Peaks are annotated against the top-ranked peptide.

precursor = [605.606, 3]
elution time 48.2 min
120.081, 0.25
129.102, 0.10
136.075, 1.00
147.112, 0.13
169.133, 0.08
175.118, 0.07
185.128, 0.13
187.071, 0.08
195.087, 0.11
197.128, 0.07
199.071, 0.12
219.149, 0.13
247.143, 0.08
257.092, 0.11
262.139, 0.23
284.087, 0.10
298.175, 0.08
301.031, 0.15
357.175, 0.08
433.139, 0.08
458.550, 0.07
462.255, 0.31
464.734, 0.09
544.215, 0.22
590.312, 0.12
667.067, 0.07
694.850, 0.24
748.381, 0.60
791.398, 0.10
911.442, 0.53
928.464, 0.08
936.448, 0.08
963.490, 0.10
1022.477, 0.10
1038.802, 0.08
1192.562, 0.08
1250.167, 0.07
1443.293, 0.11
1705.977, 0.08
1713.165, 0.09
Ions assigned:
147.112 → y1
262.139 → y2
462.255 → y4
590.312 → y5
748.381 → y7
911.442 → y8
185.128 → b2
129.102 → y1-18
1022.477 → y9-18
187.071 → int(EG)
433.139 → int(MEGD)
136.075 → Y immonium
Likeliest peptide: LAMEGDASEYGTQSIDK, probable
PTMs: none
Explained intensity: 53%
Backbone bonds with an ion: 7 of 16
Source protein: Elongation factor Tu (tuf, A0A2K8UDK2)
Location: 177-193
Taxon: Candidatus Thiodictyon
Neutral mass: 1813.796 Da
Order not fixed by the main ion series: L1-A2, M3-E9, G11-T12, S14-I15

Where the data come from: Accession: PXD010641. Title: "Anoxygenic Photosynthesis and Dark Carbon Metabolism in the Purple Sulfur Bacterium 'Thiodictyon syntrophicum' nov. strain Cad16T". Species sampled: Candidatus Thiodictyon syntrophicum str. Cad16. Conditions of this sample: strain: Cad16T; genome: GCA_002813775.1; material: cells from in situ dialysis bag culture; medium: autotrophic Pfennig's medium II; setting: Lake Cadagno chemocline, in situ. The sample was digested using trypsin. These are HCD spectra acquired on Q Exactive.